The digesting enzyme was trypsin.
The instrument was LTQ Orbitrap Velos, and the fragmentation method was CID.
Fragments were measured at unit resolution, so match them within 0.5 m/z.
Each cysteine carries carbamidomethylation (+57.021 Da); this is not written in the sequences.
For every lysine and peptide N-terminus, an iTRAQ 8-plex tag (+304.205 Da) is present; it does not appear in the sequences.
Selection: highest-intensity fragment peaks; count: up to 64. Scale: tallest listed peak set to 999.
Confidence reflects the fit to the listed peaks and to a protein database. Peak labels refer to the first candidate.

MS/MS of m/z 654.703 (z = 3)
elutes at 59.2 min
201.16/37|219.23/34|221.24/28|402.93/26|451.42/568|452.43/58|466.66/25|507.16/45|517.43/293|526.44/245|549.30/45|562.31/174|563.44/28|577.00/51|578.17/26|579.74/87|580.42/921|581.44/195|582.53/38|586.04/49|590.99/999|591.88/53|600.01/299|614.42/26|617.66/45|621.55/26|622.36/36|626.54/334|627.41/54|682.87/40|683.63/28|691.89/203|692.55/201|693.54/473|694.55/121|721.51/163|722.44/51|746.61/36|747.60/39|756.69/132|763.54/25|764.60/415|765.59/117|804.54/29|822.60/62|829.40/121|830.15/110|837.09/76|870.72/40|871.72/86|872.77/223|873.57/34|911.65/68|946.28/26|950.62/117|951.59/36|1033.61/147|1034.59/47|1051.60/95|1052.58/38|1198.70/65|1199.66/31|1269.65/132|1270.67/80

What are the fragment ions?
- y1, 451.42
- y1 13C, 452.43
- b7-H2O^2, 517.43
- b7^2, 526.44
- y2, 580.42
- y2 13C, 581.44
- b8-H2O^2, 590.99
- b8^2, 600.01
- y8^2, 621.55
- b3, 622.36
- b9-H2O^2, 626.54
- b10^2, 691.89
- y3, 693.54
- y3 13C, 694.55
- b4, 721.51
- b4 13C, 722.44
- y4-H2O, 746.61
- b11^2, 756.69
- y4, 764.60
- y4 13C, 765.59
- b5-H2O, 804.54
- b5, 822.60
- y5, 911.65
- b6, 950.62
- b6 13C, 951.59
- b7-H2O, 1033.61
- b7, 1051.60
- b7 13C, 1052.58
- b8, 1198.70
- b8 13C, 1199.66
- b9, 1269.65
- b9 13C, 1270.67

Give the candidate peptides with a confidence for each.
TTDVTQTFAIEK
Certainty: confident, 99%